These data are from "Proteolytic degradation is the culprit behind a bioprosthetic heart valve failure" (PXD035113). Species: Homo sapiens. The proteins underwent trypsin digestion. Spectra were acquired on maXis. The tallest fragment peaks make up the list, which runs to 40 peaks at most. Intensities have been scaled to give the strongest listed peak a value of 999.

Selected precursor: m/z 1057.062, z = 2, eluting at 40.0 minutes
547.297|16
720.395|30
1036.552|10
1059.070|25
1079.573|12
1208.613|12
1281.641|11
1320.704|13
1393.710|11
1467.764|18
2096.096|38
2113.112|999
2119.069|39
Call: (cam)-VFKDVFLEMNIPYSVVR
Probability: 20%
Not ruled out: VFK(cam)DVFLEMNIPYSVVR (10%); VFKD(cam)VFLEMNIPYSVVR (5%)
Positional isomers that this scan does not fully resolve.
Neutral mass: 2112.109 Da
Fragment assignments (best match):
* 547.297 = b4+
* 720.395 = y6+
* 1320.704 = y11+
* 1393.710 = b11+
* 1467.764 = y12+
* 2113.112 = precursor+